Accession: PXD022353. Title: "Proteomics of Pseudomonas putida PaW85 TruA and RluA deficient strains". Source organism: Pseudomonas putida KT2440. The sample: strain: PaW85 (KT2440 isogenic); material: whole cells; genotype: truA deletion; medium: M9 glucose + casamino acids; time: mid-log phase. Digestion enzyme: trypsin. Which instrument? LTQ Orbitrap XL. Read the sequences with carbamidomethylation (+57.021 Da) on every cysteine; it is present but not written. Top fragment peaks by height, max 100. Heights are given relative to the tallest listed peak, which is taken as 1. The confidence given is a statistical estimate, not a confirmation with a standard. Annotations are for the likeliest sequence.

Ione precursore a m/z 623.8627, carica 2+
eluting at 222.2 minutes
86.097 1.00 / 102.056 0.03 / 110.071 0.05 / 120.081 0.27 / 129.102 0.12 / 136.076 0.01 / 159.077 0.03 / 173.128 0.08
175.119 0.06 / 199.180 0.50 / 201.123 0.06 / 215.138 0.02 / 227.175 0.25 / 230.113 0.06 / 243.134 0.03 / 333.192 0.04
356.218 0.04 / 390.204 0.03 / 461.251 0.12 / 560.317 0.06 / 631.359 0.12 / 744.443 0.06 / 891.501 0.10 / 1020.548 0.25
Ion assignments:
y2 +WK: 333.192
y4 +GA: 461.251
y5 +V: 560.317
y6 +A: 631.359
y7 +L: 744.443
y8 +F: 891.501
y9 +E: 1020.548
b2 +IL: 227.175
b3 +E: 356.218
y1-H2O: 129.102
a2: 199.180
internal-LE-CO: 215.138
internal-LE: 243.134
internal-LEF: 390.204
Imm-L/I: 86.097
Imm-E: 102.056
Imm-F: 120.081
Rank 1: ILEFLAVGAWK
Confidence in the match: tentative, 50%
Runners-up: IIEFLAVGAWK [tentative, 50%]
Neutral mass: 1245.711 Da